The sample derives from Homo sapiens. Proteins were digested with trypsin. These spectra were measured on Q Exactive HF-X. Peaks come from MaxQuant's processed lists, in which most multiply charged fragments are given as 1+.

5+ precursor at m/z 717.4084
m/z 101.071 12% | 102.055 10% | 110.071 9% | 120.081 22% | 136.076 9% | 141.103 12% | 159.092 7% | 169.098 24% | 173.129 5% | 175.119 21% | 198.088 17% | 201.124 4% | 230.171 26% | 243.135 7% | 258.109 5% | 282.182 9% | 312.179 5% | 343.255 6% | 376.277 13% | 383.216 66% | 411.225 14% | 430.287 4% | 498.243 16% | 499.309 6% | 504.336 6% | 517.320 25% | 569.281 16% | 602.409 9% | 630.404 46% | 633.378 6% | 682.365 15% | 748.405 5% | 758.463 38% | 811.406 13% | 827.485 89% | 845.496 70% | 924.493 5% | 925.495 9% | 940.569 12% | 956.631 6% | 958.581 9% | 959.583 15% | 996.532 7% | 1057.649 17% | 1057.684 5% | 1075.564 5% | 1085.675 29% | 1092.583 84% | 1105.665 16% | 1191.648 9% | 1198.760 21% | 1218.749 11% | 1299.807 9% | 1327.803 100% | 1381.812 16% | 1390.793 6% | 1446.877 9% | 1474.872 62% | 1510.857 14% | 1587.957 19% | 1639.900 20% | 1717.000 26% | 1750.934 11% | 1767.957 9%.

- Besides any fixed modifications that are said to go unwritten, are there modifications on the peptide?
  Yes, this peptide carries a TMT 6/10/11-plex tag on the N-terminus, a TMT 6/10/11-plex tag on K1, a TMT 6/10/11-plex tag on K17 and a TMT 6/10/11-plex tag on K21.

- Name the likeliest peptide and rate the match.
  (tmt)-K(tmt)LQQELEFLEVQEEYIK(tmt)DEQK(tmt) 98%

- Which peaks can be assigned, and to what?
  376.277  y_1 +K(tmt)
504.336  y_2 +Q
633.378  y_3 +E
748.405  y_4 +D
1105.665  y_5 +K(tmt)
1218.749  y_6 +I
1381.812  y_7 +Y
1510.857  y_8 +E
1639.900  y_9 +E
1767.957  y_10 +Q
956.631  b_4
1085.675  b_5 +E
1198.760  b_6 +L
1327.803  b_7 +E
1474.872  b_8 +F
1587.957  b_9 +L
1717.000  b_10 +E
1750.934  y_10-NH3
925.495  y_11-NH3 2+
1057.684  a_5
1299.807  a_7
1446.877  a_8
243.135  internal EL
258.109  internal QE
101.071  immonium Q
102.055  immonium E
120.081  immonium F
136.076  immonium Y
230.171  intact tag

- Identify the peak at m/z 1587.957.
  m/z 1587.957 is due to b_9, that is, the first 9 residues (KLQQELEFL), charge 1+.